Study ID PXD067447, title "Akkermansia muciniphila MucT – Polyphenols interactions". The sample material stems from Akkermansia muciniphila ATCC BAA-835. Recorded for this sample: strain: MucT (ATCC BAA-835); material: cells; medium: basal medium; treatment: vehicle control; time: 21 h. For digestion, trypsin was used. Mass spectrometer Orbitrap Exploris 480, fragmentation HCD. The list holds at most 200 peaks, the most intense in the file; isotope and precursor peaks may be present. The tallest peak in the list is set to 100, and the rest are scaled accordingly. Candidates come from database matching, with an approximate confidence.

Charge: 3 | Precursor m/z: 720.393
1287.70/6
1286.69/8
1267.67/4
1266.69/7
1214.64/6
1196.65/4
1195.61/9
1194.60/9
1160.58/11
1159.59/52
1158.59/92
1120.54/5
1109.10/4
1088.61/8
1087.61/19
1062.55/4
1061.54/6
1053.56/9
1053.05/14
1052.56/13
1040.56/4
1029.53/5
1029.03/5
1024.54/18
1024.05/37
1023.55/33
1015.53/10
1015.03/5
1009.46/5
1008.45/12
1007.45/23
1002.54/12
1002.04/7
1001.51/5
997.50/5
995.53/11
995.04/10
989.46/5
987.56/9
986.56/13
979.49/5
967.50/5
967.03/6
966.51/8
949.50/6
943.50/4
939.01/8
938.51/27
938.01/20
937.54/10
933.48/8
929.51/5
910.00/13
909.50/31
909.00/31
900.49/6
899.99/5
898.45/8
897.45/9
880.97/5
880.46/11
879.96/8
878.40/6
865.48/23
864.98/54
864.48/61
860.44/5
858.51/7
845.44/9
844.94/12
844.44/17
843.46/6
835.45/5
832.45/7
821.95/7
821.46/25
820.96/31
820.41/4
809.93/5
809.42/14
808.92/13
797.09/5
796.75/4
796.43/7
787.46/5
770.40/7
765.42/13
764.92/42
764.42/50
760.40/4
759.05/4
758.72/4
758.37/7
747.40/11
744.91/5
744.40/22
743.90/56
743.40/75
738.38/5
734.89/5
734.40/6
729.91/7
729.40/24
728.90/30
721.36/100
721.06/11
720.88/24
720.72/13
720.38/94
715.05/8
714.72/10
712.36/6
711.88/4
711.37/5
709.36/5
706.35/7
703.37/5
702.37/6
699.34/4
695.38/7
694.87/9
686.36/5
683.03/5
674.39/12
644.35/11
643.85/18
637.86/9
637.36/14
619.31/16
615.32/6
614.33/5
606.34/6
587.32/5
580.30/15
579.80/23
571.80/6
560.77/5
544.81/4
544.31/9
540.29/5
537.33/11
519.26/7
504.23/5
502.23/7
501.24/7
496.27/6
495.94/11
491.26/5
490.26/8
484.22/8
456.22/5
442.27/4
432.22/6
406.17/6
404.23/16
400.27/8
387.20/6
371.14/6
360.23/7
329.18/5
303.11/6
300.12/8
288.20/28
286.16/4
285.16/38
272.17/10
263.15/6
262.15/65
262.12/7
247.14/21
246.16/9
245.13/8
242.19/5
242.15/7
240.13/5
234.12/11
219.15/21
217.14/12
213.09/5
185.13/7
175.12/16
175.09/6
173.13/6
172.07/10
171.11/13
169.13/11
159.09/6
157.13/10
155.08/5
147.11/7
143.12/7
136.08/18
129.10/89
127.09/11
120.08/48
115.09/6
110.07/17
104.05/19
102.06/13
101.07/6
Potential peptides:
1. IGNFSLAGLKPGAWKELDSR (99%)
PTMs: none
Monoisotopic mass: 2158.1535 Da
Cleavages seen: 17 of 19
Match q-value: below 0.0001
Protein match: Pseudouridine synthase (Amuc_1578, B2ULL1)
Residues: 162-181
Protein's organism: Akkermansia muciniphila
Precursor neutral mass: 2158.157 Da
Explained peaks: Imm-E = 102.06, Imm-F = 120.08, PG-CO internal = 127.09, a2 = 143.12, PG internal = 155.08, LA-CO internal = 157.13, Imm-W = 159.09, b2 = 171.11, GN internal = 172.07, y1 = 175.12, LA internal = 185.13, NF-CO internal = 234.12, LAG internal = 242.15, LK internal = 242.19, NF internal = 262.12, y2 = 262.15, y2 M+1 = 263.15, b3 = 285.16, b3 M+1 = 286.16, SLAG internal = 329.18, a4 = 404.23, GNFS internal = 406.17, b4 = 432.22, y4 = 490.26, a5 = 491.26, b5-H2O = 501.24, b5-NH3 = 502.23, b5 = 519.26, PGAWK internal = 540.29, y10++ = 579.80, y10++ M+1 = 580.30, b6-H2O = 614.33, b6-NH3 = 615.32, y5 = 619.31, y11++ = 643.85, y11++ M+1 = 644.35, b7-NH3 = 686.36, p-NH3+++ = 714.72, y13++ = 728.90, y13++ M+1 = 729.40, y13++ M+2 = 729.91, y6 = 747.40, b8 = 760.40, y14++ = 764.42, y14++ M+1 = 764.92, y14++ M+2 = 765.42, y15++ = 820.96, y15++ M+1 = 821.46, y16++ = 864.48, y16++ M+1 = 864.98, y16++ M+2 = 865.48, y7 = 933.48, y17++ = 938.01, y17++ M+1 = 938.51, y17++ M+2 = 939.01, y18++ = 995.04, y19-NH3++ = 1015.03, y19-NH3++ M+1 = 1015.53, y19++ = 1023.55, y19++ M+1 = 1024.05, y9 = 1061.54, y9 M+1 = 1062.55, y10 = 1158.59, y10 M+1 = 1159.59, y11 = 1286.69, y11 M+1 = 1287.70